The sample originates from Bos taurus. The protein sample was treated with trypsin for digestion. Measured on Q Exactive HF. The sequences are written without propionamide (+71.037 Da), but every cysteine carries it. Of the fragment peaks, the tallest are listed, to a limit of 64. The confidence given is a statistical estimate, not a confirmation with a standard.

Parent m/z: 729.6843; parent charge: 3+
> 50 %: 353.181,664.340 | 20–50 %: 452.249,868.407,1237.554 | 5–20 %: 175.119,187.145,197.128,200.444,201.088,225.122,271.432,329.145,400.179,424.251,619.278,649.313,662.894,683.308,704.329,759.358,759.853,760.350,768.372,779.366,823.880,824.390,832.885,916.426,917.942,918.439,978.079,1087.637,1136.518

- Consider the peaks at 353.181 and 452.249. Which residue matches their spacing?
  They sit 99.068 apart, and that matches valine (V) (residue mass 99.068).

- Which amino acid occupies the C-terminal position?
  Arginine, R.

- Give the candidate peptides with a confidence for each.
  - (-17.03)-QLQVAEQAVTGYHDPFSGTR (secure, 99%)

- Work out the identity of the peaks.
  y1 = 175.119, y6 = 664.340, y7 = 779.366, y8 = 916.426, y10 = 1136.518, y11 = 1237.554, y11++ = 619.278, y13++ = 704.329, y14++ = 768.372, y15++ = 832.885, y16++ = 868.407, y17++ = 917.942, b2 = 225.122, b3 = 353.181, b4 = 452.249, y14-H2O++ = 759.358, y14-NH3++ = 759.853, y15-H2O++ = 823.880, a2 = 197.128, a4 = 424.251, internal AE = 201.088, internal AEQ = 329.145, internal AEQA = 400.179, y14-NH3++ isotope = 760.350, y17++ isotope = 918.439

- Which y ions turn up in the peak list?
  y1, y6, y7, y8, y10, y11, y13, y14, y15, y16 and y17.

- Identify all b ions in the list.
  b2, b3 and b4.

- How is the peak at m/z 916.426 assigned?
  The peak at m/z 916.426 is the ion y8, which here means the last 8 residues (HDPFSGTR), charge 1+.

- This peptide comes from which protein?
  Epiplakin 1 (EPPK1, A0A3Q1LMV9), residues 354 to 373.